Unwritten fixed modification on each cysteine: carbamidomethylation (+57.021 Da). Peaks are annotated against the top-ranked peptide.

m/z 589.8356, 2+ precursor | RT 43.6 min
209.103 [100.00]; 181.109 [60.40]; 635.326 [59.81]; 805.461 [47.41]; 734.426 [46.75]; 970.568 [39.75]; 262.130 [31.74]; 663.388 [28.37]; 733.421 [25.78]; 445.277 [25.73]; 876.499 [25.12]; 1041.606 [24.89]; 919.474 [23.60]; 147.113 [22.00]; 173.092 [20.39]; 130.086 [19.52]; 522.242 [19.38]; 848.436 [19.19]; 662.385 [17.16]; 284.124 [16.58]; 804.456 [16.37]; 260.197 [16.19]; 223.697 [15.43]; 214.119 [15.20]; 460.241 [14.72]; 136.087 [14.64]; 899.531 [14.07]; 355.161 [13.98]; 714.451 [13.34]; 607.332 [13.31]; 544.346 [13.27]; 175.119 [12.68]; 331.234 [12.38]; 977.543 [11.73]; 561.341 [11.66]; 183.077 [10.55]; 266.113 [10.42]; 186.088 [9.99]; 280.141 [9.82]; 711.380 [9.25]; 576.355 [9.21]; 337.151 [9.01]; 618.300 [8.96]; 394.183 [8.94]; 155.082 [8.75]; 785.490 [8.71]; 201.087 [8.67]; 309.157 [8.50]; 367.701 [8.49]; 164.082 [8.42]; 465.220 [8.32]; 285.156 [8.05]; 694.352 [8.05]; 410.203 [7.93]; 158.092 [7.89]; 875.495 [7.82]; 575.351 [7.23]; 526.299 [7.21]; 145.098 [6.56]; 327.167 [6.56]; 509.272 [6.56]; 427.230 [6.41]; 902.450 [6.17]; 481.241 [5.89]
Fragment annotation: 130.09 is y1-NH3 | 147.11 is y1 | 158.09 is int. AN-CO | 181.11 is a2 | 186.09 is int. AN | 209.10 is b2 | 214.12 is int. VN | 260.20 is y2 | 262.13 is b3-H2O | 280.14 is b3 | 285.16 is int. VNA | 331.23 is y3 | 367.70 is b8^2 | 394.18 is b4 | 445.28 is y4 | 460.24 is b10^2 | 465.22 is b5 | 522.24 is b6 | 544.35 is y5 | 607.33 is a7 | 618.30 is b7-NH3 | 635.33 is b7 | 714.45 is y7 | 785.49 is y8 | 848.44 is b9 | 899.53 is y9 | 902.45 is b10-NH3 | 919.47 is b10 | 970.57 is y10 | 1041.61 is y11
Interpretation: HAANAGLVNALK (near certain)
Formula: C51H87N17O15 | Precursor error: -0.1 ppm | Share of listed intensity explained: 57% | Backbone bonds with an ion: 11 of 11 | Source protein: L-ascorbate peroxidase (KK1_003177, A0A151SQ14)
Likely co-fragmented peptide: EATAAASSSILR (2+, m/z 588.81): 175.12 is y1 | 201.09 is b2 | 575.35 is y5 | 662.39 is y6 | 733.42 is y7 | 804.46 is y8 | 875.50 is y9

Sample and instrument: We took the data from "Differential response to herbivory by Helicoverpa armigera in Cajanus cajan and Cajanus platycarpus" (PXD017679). organism=Cajanus cajan. Experimental condition: material: leaf. The protease used was trypsin. Data acquired on Q Exactive HF.